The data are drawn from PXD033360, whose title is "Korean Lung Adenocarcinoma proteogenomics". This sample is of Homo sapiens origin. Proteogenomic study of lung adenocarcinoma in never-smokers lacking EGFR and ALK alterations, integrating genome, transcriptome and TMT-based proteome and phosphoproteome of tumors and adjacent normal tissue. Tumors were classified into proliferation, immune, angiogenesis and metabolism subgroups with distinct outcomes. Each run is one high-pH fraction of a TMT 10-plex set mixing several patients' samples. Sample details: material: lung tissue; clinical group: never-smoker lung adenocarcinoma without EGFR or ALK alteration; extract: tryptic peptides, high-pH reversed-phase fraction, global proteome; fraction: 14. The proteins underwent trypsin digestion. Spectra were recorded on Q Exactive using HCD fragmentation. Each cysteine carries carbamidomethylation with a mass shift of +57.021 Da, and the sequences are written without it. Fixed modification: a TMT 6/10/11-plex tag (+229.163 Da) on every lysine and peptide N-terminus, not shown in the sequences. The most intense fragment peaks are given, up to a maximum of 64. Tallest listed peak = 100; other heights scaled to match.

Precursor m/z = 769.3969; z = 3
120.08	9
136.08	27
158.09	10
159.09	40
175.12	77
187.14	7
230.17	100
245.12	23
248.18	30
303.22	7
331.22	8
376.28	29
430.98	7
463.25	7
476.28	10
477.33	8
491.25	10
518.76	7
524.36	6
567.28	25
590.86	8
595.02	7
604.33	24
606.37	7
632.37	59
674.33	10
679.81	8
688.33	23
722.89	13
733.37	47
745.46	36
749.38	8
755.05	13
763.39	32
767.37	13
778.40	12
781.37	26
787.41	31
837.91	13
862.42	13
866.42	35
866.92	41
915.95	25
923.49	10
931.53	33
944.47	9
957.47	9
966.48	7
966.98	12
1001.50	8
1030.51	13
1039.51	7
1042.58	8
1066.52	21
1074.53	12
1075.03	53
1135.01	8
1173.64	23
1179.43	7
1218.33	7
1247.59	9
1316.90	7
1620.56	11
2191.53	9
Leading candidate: TCLEERDNQWLGVTLSR
How sure: firm, 99%
Formula: C95[13C]4H161N28[15N]O32S | Mass error: +0.0 ppm | Source protein: Integrin alpha-4 (ITGA4, P13612) | Residues: 117-133 | Organism: Homo sapiens | Measured neutral mass: 2305.169 Da
Fragment assignments: 230.17 whole tag, 175.12 y1, 632.37 y6, 733.37 b4, 866.92 b12^2+ isotope, 159.09 Imm-W, 745.46 y7, 866.42 b12^2+, 931.53 y8, 763.39 precursor-H2O^3+, 787.41 y13^2+, 781.37 b10^2+, 915.95 b13^2+, 567.28 b7^2+, 604.33 b3, 245.12 y2-NH3, 688.33 b9^2+, 1173.64 y10, 837.91 b11^2+, 722.89 y12^2+, 862.42 b5, 778.40 y13-H2O^2+, 966.98 b14^2+ isotope, 158.09 y1-NH3, 476.28 y4, 491.25 b2, 1247.59 b8, 957.47 b14-H2O^2+, 1001.50 b6-NH3, 331.22 b1, 679.81 b9-NH3^2+, 303.22 a1, 966.48 b14^2+, 463.25 a2